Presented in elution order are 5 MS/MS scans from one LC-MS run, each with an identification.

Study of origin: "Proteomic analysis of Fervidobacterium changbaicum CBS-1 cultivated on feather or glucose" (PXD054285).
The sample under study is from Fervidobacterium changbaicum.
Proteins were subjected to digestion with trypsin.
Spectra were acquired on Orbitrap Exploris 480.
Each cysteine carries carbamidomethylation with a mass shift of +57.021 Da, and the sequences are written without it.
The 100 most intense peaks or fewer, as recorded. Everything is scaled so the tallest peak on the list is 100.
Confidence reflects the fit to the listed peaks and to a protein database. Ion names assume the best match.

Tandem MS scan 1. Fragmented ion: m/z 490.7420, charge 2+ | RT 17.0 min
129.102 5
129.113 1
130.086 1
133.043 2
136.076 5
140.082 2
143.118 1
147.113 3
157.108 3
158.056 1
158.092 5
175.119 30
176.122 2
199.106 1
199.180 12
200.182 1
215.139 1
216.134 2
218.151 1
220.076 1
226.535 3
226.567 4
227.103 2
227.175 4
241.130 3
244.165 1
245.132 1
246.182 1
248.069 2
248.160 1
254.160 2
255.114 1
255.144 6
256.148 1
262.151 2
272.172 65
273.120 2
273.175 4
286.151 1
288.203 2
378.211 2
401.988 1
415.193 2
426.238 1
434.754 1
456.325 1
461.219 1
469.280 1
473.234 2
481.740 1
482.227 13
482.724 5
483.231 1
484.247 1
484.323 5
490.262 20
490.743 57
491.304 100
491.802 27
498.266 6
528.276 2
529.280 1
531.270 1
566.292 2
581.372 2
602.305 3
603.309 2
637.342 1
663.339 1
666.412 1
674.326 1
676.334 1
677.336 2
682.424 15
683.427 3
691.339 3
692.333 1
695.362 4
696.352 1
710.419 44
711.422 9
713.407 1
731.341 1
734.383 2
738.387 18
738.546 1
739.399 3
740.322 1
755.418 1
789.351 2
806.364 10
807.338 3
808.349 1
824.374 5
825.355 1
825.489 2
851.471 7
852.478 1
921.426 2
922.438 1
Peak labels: 175.119 (y1); 566.292 (y4); 824.374 (y6); 286.151 (b2); 415.193 (b3); 528.276 (b4); 691.339 (b5); 806.364 (b6); 157.108 (y1-H2O); 158.092 (y1-NH3); 273.120 (y2-NH3); 129.113 (a1); 481.740 (prec-H2O 2+); 482.227 (prec-NH3 2+); 490.743 (prec 2+); 136.076 (imm. Y); 176.122 (y1 iso1); 529.280 (b4 iso1)
Possible peptides:
* REELYDR - confident
Monoisotopic mass: 979.4723 Da
Intensity explained: 24%
Order not shown by the fragments: none

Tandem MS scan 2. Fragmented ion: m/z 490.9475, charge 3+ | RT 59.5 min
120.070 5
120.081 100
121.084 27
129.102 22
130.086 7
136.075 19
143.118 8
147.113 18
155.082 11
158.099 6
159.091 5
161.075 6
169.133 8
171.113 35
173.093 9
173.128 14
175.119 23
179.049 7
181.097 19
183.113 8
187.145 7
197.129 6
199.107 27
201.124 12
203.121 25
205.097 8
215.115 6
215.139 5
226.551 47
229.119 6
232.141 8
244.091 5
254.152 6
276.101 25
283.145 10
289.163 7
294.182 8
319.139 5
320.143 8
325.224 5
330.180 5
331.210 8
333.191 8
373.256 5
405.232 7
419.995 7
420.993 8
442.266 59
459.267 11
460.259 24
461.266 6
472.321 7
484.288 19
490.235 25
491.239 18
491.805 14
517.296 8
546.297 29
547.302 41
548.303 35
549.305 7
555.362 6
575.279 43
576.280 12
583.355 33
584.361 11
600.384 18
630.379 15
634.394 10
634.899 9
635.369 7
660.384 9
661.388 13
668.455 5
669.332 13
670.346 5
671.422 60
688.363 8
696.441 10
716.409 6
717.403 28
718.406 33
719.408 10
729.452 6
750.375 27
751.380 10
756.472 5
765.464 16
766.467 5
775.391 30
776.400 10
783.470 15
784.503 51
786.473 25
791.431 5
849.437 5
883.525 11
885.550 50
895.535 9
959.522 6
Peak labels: 175.119 (y1); 232.141 (y2); 331.210 (y3); 575.279 (y5); 688.363 (y6); 775.391 (y7); 484.288 (b4); 583.355 (b5); 696.441 (b6); 783.470 (b7); 215.115 (y2-NH3); 670.346 (y6-H2O); 120.081 (b2-NH3 2+); 765.464 (b7-H2O); 555.362 (a5); 576.280 (y5 iso1); 584.361 (b5 iso1); 766.467 (b7-H2O iso1); 776.400 (y7 iso1)
Possible peptides:
* VRVEVISIDEVGR - confident
Monoisotopic mass: 1469.8202 Da
Intensity explained: 23%
Order not shown by the fragments: V1-E4, D9-E10

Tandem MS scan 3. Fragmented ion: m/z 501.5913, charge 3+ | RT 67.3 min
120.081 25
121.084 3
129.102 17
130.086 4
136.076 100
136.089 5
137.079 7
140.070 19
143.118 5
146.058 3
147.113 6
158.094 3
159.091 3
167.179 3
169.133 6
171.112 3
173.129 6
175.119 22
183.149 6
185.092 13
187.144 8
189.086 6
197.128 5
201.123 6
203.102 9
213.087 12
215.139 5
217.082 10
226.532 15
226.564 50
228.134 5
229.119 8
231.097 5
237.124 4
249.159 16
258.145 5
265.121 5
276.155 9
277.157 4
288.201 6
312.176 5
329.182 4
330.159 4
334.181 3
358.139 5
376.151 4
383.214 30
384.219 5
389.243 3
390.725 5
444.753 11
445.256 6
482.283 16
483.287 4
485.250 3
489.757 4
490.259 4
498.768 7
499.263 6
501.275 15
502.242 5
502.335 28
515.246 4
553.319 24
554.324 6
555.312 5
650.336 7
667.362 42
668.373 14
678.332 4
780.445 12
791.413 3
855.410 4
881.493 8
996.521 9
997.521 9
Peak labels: 175.119 (y1); 312.176 (y2); 383.214 (y3); 482.283 (y4); 553.319 (y5); 667.362 (y6); 334.181 (y6 2+); 780.445 (y7); 390.725 (y7 2+); 881.493 (y8); 996.521 (y9); 498.768 (y9 2+); 231.097 (b2); 158.094 (y1-NH3); 650.336 (y6-NH3); 489.757 (y9-H2O 2+); 213.087 (b2-H2O); 376.151 (b3-H2O); 203.102 (a2); 143.118 (AV-CO internal); 171.112 (AV internal); 187.144 (TL-CO internal); 189.086 (DT-CO internal); 197.128 (TL-H2O internal); 201.123 (LD-CO internal); 215.139 (TL internal); 217.082 (DT internal); 228.134 (LN internal); 229.119 (LD internal); 249.159 (YL-CO internal); 277.157 (YL internal); 329.182 (TLN internal); 136.076 (imm. Y); 137.079 (imm. Y iso1); 384.219 (y3 iso1); 483.287 (y4 iso1); 490.259 (y9-H2O 2+ iso1); 554.324 (y5 iso1); 997.521 (y9 iso1)
Possible peptides:
* ETYLDTLNAVAHR - confident
Monoisotopic mass: 1501.7525 Da
Intensity explained: 57%
Order not shown by the fragments: E1-T2, Y3-L4

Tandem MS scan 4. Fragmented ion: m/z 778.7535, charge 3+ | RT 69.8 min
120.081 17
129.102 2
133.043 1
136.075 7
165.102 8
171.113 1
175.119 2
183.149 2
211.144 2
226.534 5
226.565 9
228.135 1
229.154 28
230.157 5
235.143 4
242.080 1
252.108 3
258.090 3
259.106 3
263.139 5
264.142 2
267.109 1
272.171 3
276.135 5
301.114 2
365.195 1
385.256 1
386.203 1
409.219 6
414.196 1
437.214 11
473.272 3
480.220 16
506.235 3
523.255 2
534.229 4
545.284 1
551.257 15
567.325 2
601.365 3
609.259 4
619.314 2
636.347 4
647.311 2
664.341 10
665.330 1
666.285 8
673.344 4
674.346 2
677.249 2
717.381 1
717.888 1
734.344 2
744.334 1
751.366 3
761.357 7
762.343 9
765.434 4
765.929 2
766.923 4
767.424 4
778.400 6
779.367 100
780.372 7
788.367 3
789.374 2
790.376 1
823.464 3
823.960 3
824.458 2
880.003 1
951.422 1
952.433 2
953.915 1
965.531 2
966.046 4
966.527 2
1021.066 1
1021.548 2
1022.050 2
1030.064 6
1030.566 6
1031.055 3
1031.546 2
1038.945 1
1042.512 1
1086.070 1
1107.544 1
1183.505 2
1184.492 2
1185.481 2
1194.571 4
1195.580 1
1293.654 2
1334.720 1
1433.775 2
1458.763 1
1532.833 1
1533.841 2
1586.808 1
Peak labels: 473.272 (y4); 601.365 (y5); 1334.720 (y11); 1433.775 (y12); 717.381 (y12 2+); 1532.833 (y13); 766.923 (y13 2+); 823.464 (y14 2+); 880.003 (y15 2+); 965.531 (y17 2+); 1030.064 (y18 2+); 276.135 (b2); 129.102 (y1-H2O); 228.135 (y4-H2O 2+); 1021.066 (y18-H2O 2+); 1021.548 (y18-NH3 2+); 259.106 (b2-NH3); 1086.070 (b19-NH3 2+); 120.081 (imm. F); 717.888 (y12 2+ iso1); 767.424 (y13 2+ iso1); 823.960 (y14 2+ iso1); 824.458 (y14 2+ iso2); 1022.050 (y18-NH3 2+ iso1); 1030.566 (y18 2+ iso1); 1533.841 (y13 iso1)
Possible peptides:
* FQEGNLIVVSDIRFDKPQTK - confident
Monoisotopic mass: 2333.2379 Da
Intensity explained: 18%
Order not shown by the fragments: F1-Q2, G4-N5, S10-D15, P17-K20

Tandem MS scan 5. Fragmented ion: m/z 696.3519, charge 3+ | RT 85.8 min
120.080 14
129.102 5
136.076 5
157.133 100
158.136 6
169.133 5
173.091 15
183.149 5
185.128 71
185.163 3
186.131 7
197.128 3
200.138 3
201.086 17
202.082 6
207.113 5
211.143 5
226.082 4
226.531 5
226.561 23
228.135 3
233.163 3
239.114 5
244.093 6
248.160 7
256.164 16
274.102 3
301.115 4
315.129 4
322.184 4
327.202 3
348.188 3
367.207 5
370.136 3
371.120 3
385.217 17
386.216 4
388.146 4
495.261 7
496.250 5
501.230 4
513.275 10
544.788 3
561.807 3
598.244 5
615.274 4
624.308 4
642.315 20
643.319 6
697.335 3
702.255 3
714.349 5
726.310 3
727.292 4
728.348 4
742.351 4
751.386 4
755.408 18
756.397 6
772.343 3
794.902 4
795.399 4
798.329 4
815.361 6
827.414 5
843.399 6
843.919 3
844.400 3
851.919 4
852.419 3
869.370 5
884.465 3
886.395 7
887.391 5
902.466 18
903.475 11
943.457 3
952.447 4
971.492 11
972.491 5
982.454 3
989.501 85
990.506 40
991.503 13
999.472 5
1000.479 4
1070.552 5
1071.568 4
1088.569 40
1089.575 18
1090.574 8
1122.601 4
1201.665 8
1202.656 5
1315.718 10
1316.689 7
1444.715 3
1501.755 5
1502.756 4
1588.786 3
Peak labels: 248.160 (y2); 385.217 (y3); 513.275 (y4); 642.315 (y5); 755.408 (y6); 902.466 (y7); 989.501 (y8); 495.261 (y8 2+); 1088.569 (y9); 544.788 (y9 2+); 1201.665 (y10); 1315.718 (y11); 1444.715 (y12); 1501.755 (y13); 751.386 (y13 2+); 1588.786 (y14); 794.902 (y14 2+); 851.919 (y15 2+); 185.128 (b2); 256.164 (b3); 772.343 (b8); 886.395 (b9); 999.472 (b10); 129.102 (y1-H2O); 367.207 (y3-H2O); 496.250 (y4-NH3); 624.308 (y5-H2O); 884.465 (y7-H2O); 971.492 (y8-H2O); 1070.552 (y9-H2O); 714.349 (y12-NH3 2+); 843.399 (y15-NH3 2+); 943.457 (y17-NH3 2+); 869.370 (b9-NH3); 982.454 (b10-NH3); 157.133 (a2); 173.091 (AE-CO internal); 200.138 (NL-CO internal); 201.086 (AE internal); 202.082 (NS internal); 226.082 (EN-H2O internal); 228.135 (NL internal); 239.114 (HT internal); 244.093 (EN internal); 274.102 (SGE internal); 301.115 (GEN internal); 315.129 (AEN internal); 327.202 (NLV internal); 348.188 (SFI internal); 388.146 (ENSG internal); 120.080 (imm. F); 158.136 (a2 iso1); 186.131 (b2 iso1); 643.319 (y5 iso1); 795.399 (y14 2+ iso1); 852.419 (y15 2+ iso1); 887.391 (b9 iso1); 903.475 (y7 iso1); 972.491 (y8-H2O iso1); 990.506 (y8 iso1); 991.503 (y8 iso2); 1000.479 (b10 iso1); 1089.575 (y9 iso1); 1090.574 (y9 iso2); 1502.756 (y13 iso1)
Possible peptides:
* ALAENSGENLVSFIEQHTK - confident
Monoisotopic mass: 2086.0331 Da
Intensity explained: 82%
Order not shown by the fragments: A1-L2, T18-K19